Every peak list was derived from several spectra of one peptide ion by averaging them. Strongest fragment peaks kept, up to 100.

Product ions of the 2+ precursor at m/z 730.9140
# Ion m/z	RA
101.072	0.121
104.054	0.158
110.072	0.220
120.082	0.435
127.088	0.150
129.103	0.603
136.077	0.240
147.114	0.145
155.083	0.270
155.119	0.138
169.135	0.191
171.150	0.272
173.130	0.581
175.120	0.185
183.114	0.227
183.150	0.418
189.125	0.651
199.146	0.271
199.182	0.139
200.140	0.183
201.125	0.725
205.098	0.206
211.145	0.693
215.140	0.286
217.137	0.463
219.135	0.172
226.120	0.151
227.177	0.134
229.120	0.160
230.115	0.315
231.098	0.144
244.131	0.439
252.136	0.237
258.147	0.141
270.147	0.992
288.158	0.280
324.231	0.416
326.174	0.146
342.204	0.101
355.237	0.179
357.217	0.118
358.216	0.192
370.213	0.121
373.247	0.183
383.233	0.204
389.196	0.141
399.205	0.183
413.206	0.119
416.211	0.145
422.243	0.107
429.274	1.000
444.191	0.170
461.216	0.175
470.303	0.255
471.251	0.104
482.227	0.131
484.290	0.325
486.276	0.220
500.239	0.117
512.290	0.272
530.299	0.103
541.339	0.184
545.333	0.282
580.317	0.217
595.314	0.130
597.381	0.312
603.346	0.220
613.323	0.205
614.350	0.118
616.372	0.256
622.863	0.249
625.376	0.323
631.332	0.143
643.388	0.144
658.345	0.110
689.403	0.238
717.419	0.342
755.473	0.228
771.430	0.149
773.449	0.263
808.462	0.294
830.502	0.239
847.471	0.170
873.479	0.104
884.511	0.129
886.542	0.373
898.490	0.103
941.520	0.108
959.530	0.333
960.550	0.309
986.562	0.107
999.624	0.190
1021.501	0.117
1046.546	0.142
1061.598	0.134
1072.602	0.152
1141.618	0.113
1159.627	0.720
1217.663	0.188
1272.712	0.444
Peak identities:
173.130	a2
183.114	b2-H2O
189.125	y2
201.125	b2
270.147	b3-H2O
288.158	b3
342.204	internal DLL
357.217	internal KDL
383.233	b4-H2O
416.211	internal TAKD
470.303	internal KDLL
545.333	y5
580.317	b11++
603.346	a6
613.323	b6-H2O
616.372	y6
631.332	b6
717.419	y7
830.502	y8
898.490	b9-H2O
1141.618	b11-H2O
1159.627	b11
1272.712	b12
Proposed sequence: LSSLTELTAKDLLG
Match probability: 99%
Modifications: none
Calculated monoisotopic mass: 1459.8134 Da
Intensity explained: 30%
Taxon: Escherichia coli
Order not fixed by the main ion series: L1-S2, L4-E6, K10-D11, L13-G14

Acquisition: Source organism: Escherichia coli. Method used for fragmentation: HCD.